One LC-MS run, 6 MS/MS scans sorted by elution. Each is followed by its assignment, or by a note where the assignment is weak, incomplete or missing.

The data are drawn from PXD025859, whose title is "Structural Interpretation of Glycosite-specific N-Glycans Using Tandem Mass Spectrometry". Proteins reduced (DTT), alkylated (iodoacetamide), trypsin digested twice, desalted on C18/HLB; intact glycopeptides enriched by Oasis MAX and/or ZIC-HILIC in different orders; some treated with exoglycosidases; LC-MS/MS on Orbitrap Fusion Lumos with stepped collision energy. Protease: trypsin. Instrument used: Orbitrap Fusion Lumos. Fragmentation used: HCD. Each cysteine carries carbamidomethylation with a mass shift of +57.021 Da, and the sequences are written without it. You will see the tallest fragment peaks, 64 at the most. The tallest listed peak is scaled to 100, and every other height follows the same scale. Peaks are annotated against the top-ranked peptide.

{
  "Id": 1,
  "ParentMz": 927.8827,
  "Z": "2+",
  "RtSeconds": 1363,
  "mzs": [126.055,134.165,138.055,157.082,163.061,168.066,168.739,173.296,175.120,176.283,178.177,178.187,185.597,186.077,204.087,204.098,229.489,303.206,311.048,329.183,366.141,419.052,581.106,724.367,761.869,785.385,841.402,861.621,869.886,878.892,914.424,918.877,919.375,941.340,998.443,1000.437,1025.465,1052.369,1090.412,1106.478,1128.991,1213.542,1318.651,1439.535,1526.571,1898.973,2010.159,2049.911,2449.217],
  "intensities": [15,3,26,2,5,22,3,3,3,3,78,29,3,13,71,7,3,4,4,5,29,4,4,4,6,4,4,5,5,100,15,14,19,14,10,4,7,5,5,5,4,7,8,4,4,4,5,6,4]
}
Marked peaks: 878.89 = prec-H3PO4++ | 919.38 = prec-NH3++ | 914.42 = b9+ | 918.88 = prec-H2O++ | 941.34 = y8+ | 1213.54 = b12+ | 329.18 = b3+ | 1052.37 = y9-H2O+ | 1526.57 = y14+ | 1439.54 = y13+ | 785.39 = b8+ | 175.12 = y1+
Hits:
1. KAESSPNAEPSDEGNS(+79.97)R (0.70)
2. something unlisted (0.30)

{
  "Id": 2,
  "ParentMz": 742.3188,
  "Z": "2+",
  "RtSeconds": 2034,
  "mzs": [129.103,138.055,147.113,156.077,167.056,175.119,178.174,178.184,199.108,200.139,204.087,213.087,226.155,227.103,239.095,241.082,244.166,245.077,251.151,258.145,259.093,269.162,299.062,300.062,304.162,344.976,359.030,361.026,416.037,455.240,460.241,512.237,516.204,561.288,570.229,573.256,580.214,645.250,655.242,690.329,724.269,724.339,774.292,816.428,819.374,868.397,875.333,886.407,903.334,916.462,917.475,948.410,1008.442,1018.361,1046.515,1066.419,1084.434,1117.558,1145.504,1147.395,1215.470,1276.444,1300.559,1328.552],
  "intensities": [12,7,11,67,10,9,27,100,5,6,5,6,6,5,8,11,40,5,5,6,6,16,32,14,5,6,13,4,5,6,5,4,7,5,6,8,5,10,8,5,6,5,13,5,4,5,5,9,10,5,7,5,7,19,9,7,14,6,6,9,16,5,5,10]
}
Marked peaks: 156.08 = y1+ | 1215.47 = b13+ | 269.16 = y2+ | 1084.43 = b12+ | 1328.55 = b14+ | 886.41 = y9+ | 655.24 = b7+ | 1066.42 = b12-H2O+ | 724.27 = b8-H2O+ | 1300.56 = a14+ | 724.34 = y7-H2O+ | 251.15 = y2-H2O+ | 580.21 = b6-H2O+ | 868.40 = y9-H2O+ | 512.24 = y10++
Hits:
1. DNSGSHGSPTSGMLH (0.90)
Mods: none; Chemical formula: C58H90N20O24S; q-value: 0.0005

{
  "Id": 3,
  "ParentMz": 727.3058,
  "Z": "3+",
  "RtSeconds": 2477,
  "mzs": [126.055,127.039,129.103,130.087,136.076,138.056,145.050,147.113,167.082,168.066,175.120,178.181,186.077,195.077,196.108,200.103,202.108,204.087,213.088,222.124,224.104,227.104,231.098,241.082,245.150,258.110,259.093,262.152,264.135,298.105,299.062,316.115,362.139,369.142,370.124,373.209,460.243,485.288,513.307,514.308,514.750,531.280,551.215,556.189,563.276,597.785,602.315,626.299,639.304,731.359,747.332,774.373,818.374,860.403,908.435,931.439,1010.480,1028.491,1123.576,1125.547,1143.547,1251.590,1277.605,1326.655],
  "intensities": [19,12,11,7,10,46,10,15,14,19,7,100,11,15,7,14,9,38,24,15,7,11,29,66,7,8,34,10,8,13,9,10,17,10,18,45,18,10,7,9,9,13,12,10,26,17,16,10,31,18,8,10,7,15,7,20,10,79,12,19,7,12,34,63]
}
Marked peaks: 1028.49 = y10+ | 241.08 = b2-H2O+ | 373.21 = y3+ | 259.09 = b2+ | 231.10 = a2+ | 563.28 = y11++ | 931.44 = y9+ | 1125.55 = y11+ | 460.24 = y4+ | 731.36 = y7+ | 370.12 = b3-H2O+ | 597.79 = y12-H3PO4++ | 602.32 = y6+ | 147.11 = y1+ | 860.40 = y8+ | 200.10 = int GAA | 298.11 = int EEG-H2O | 531.28 = y5+ | 129.10 = y1-H2O+ | 556.19 = b5-H2O+ | 316.12 = int EEG | 1010.48 = y10-H2O+ | 514.75 = y10++ | 258.11 = int EGA | 130.09 = y1-NH3+
Hits:
1. EEEEGAAATS(+79.97)PPAEEAASPEK (0.95)
Mods: phosphorylation on S10; Chemical formula: C86H135N22O42P; Protein: Neurofilament heavy polypeptide (Nefh, P19246)

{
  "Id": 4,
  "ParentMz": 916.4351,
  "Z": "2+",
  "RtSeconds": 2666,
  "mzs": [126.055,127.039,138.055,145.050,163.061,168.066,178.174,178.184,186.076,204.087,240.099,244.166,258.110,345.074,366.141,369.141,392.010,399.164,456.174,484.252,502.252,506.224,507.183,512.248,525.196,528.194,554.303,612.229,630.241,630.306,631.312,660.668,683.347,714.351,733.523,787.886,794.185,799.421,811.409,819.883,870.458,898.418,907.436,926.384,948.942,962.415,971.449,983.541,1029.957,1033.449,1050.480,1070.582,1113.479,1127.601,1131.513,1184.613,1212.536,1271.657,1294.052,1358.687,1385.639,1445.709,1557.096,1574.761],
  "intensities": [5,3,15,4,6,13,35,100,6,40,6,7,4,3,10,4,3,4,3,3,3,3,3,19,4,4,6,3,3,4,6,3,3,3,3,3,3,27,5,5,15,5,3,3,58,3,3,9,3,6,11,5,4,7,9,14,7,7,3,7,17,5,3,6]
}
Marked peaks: 799.42 = y7+ | 870.46 = y8+ | 1184.61 = y12+ | 983.54 = y9+ | 1127.60 = y11+ | 1271.66 = y13+ | 244.17 = y2+ | 1358.69 = y14+ | 1033.45 = b11+ | 1574.76 = y16+ | 240.10 = b2-H2O+ | 1070.58 = y10+ | 1445.71 = y15+ | 258.11 = b2+ | 369.14 = b3-H2O+ | 1113.48 = b12-NH3+ | 787.89 = y16++ | 907.44 = prec-H2O++ | 456.17 = b4-H2O+ | 502.25 = y4+ | 962.42 = b10+ | 714.35 = y15-H2O++ | 630.24 = b6-H2O+
Hits:
1. EQESSSGGSLAPTVQ(+0.98)EPK (0.98)
Mods: deamidation on Q15; Chemical formula: C75H122N20O33; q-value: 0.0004; Protein: Protein disulfide-isomerase TMX3 (Tmx3, Q8BXZ1)

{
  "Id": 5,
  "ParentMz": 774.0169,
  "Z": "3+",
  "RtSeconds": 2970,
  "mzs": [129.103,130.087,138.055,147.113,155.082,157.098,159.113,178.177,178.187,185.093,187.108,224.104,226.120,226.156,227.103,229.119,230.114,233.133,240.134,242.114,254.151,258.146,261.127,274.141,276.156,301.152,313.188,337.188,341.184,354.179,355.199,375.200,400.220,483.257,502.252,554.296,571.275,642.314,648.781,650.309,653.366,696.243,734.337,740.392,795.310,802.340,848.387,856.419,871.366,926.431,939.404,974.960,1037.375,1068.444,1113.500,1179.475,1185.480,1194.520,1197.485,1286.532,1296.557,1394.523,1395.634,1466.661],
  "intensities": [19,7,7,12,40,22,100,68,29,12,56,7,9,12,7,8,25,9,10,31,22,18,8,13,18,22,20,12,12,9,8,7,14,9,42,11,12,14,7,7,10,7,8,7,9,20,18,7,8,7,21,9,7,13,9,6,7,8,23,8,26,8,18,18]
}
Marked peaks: 159.11 = a2+ | 187.11 = b2+ | 502.25 = y4+ | 155.08 = int PG | 242.11 = int SPG | 1296.56 = y11-H3PO4+ | 230.11 = int TQ | 1197.49 = y10-H3PO4+ | 254.15 = int PGV | 157.10 = int GV | 301.15 = int TQA | 939.40 = y8-H3PO4+ | 802.34 = y7-H3PO4+ | 129.10 = y1-H2O+ | 1466.66 = y13-H3PO4+ | 848.39 = y15-H3PO4++ | 276.16 = y2+ | 1395.63 = y12-H3PO4+ | 258.15 = y2-H2O+ | 642.31 = y6-H3PO4+ | 400.22 = int VTQA | 274.14 = b3+ | 1068.44 = y9-H3PO4+ | 147.11 = y1+ | 185.09 = int SP | 571.28 = y5-H3PO4+ | 341.18 = int VSPG | 554.30 = int PGVTQA | 483.26 = int PGVTQ | 974.96 = y18-H3PO4++ | 355.20 = int PGVT | 229.12 = int VE | 1394.52 = y11+ | 227.10 = int PE | 926.43 = y17-H3PO4++ | 1037.38 = y8+ | 130.09 = y1-NH3+ | 648.78 = y11-H3PO4++ | 224.10 = int SPG-H2O
Hits:
1. SVSPGVTQAVVEEHCAS(+79.97)PEEK (0.98)
Mods: phosphorylation on S17; Chemical formula: C93H151N26O39PS; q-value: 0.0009; Protein: Microtubule-associated protein 1B (Map1b, P14873)

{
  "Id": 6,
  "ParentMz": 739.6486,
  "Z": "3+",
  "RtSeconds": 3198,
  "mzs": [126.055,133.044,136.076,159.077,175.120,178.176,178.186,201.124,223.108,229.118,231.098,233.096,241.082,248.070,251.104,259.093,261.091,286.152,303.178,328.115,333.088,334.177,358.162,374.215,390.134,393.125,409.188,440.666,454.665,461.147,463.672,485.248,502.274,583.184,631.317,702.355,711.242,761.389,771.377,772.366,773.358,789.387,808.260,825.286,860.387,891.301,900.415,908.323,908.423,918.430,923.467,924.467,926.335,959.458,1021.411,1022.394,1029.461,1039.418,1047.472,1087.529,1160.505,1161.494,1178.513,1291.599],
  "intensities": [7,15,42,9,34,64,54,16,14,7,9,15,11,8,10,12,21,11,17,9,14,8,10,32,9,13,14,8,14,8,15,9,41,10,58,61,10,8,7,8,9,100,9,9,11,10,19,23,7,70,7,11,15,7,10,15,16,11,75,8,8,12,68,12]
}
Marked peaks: 789.39 = y7+ | 1047.47 = y9+ | 918.43 = y8+ | 1178.51 = y10+ | 702.36 = y6+ | 631.32 = y5+ | 136.08 = immonium Y | 502.27 = y4+ | 175.12 = y1+ | 374.22 = y3+ | 908.32 = b8-H2O+ | 261.09 = int ME | 900.42 = y8-H2O+ | 303.18 = y2+ | 1029.46 = y9-H2O+ | 926.34 = b8+ | 133.04 = immonium C(cam) | 233.10 = b2-H2O+ | 1022.39 = b9-NH3+ | 333.09 = int CGD | 223.11 = a2+ | 393.13 = b3-H2O+ | 259.09 = int EE | 1291.60 = y11+ | 1161.49 = y10-NH3+ | 241.08 = int EE-H2O | 286.15 = y2-NH3+ | 1039.42 = b9+ | 251.10 = b2+ | 711.24 = b6+ | 1021.41 = b9-H2O+ | 583.18 = b5+ | 159.08 = int SA | 231.10 = int EE-CO | 485.25 = y4-NH3+ | 390.13 = int MEE | 808.26 = b7-NH3+ | 825.29 = b7+ | 772.37 = y7-NH3+ | 1160.51 = y10-H2O+ | 461.15 = int CGDQ | 248.07 = int SC | 771.38 = y7-H2O+
Hits:
1. YSCGDQNTLMEESAEQAQR (0.99)
Mods: only the fixed ones; Chemical formula: C87H137N27O37S2; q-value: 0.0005